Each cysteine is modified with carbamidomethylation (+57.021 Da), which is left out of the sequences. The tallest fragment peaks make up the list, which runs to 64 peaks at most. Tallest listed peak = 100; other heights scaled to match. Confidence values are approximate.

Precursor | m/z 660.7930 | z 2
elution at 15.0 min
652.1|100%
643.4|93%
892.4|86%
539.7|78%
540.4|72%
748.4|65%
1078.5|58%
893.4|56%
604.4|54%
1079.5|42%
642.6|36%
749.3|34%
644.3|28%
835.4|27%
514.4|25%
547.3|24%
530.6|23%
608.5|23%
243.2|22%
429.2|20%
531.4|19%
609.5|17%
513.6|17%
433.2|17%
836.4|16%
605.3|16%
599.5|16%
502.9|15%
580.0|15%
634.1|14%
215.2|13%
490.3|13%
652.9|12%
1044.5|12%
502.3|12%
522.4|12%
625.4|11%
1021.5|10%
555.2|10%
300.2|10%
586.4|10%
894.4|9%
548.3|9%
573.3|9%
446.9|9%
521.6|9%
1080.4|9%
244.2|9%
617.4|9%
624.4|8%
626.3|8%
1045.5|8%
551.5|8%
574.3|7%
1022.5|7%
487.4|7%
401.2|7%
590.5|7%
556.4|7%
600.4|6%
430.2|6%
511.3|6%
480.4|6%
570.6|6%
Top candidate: LEGEGSSGGGGRGGGS
Probability: 99%
Mods: none
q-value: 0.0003
Source protein: Keratin, type I cytoskeletal 10 (KRT10, P13645)
Peptide ends: one end was not made by the enzyme
Fragment annotation:
433.2,y5
490.3,y6
547.3,y7
604.4,y8
748.4,y10
835.4,y11
892.4,y12
446.9,y12^2
1021.5,y13
511.3,y13^2
1078.5,y14
539.7,y14^2
243.2,b2
300.2,b3
429.2,b4
573.3,b6
1044.5,b12
551.5,b13^2
580.0,b14^2
608.5,b15^2
555.2,b6-18
215.2,a2
401.2,a4
652.1,p-18^2
430.2,b4 13C
548.3,y7 13C
605.3,y8 13C
749.3,y10 13C
836.4,y11 13C
893.4,y12 13C
1022.5,y13 13C
1045.5,b12 13C
1079.5,y14 13C

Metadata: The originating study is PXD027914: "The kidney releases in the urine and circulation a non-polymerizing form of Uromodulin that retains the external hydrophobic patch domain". Sample species: Homo sapiens. Experimental condition: method: Orbitrap Fusion Lumos, chymotrypsin digest, CID. Cleaved with chymotrypsin. Fragment ions were generated by CID. Fragment masses are of low resolution, good to about 0.5 m/z.